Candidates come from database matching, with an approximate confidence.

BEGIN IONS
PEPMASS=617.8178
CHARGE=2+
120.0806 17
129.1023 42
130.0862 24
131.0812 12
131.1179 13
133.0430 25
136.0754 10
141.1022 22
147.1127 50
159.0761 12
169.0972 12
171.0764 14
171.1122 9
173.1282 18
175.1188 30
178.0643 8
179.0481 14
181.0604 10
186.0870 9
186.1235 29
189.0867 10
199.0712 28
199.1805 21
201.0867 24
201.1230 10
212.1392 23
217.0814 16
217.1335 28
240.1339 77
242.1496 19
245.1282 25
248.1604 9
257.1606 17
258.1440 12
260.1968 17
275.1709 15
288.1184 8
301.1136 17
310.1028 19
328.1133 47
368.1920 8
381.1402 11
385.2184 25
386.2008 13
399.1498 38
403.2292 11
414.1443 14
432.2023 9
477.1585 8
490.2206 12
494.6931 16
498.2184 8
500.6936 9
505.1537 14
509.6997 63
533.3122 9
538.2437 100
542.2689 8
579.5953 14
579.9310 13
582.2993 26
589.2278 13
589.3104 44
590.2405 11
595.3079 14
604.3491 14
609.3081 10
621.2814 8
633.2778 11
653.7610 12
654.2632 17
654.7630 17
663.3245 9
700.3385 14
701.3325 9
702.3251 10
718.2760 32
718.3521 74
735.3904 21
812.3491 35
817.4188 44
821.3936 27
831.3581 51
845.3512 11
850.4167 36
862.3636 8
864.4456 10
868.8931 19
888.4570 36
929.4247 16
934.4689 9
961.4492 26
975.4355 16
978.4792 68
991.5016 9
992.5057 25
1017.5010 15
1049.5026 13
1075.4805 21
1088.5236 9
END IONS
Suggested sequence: AK(+57.02)QDMAC(+57.02)LLK [75%]
Precursor neutral mass: 1233.621 Da
Ion assignments:
240.1339 b2-NH3
978.4792 y8
147.1127 y1
129.1023 y1-H2O
850.4167 y7
582.2993 y9++
961.4492 y8-NH3
133.0430 immonium C(cam)
385.2184 b3
130.0862 y1-NH3
735.3904 y6
260.1968 y2
257.1606 b2
975.4355 b8
604.3491 y5
702.3251 b6
609.3081 prec-NH3++
1088.5236 b9
533.3122 y4

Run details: Organism: Homo sapiens. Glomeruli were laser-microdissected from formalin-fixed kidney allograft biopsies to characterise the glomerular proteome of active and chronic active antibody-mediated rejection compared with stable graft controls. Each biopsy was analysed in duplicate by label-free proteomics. Recorded for this sample: material: laser-microdissected glomeruli from FFPE kidney allograft biopsy. Enzymatic digestion was performed using trypsin. Measurements were performed with Orbitrap Fusion Lumos as the instrument.